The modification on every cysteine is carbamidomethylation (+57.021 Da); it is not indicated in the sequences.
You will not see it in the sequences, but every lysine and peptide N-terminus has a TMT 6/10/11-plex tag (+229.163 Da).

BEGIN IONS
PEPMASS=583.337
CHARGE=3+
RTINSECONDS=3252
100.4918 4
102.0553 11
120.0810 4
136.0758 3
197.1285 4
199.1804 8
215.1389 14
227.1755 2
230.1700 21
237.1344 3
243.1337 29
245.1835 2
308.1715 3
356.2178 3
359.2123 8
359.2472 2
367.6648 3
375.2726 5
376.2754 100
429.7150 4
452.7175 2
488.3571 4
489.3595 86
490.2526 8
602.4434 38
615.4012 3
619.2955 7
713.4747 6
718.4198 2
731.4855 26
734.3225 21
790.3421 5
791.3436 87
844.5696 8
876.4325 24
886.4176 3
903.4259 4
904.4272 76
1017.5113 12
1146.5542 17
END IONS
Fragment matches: 102.0553 immonium E | 199.1804 internal IL-CO | 215.1389 internal LE-CO | 227.1755 internal IL | 230.1700 whole tag | 243.1337 internal LE | 245.1835 y2++ | 356.2178 internal ILE | 359.2123 b1 | 359.2472 y1-NH3 | 376.2754 y1 | 489.3595 y2 | 490.2526 b2 | 602.4434 y3 | 619.2955 b3 | 713.4747 y4-H2O | 731.4855 y4 | 734.3225 b4 | 791.3436 b5 | 844.5696 y5 | 876.4325 a6 | 886.4176 b6-H2O | 904.4272 b6 | 1017.5113 b7 | 1146.5542 b8
Sequence: EMQ[Deamidated]DGILELIK
Estimated probability: 99%
PTMs: deamidation on Q3
Chemical formula: C72[13C]8H136N14[15N]2O24S
Backbone bonds with an ion: 10 of 10
Measured neutral mass: 1746.989 Da
Stretches of unproven order: none

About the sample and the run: Organism(s): Eriocheir sinensis. Experimental condition: material: androgenic gland. Digestion of the proteins employed trypsin. Peptides were fragmented with HCD and the spectra were recorded on Q Exactive HF.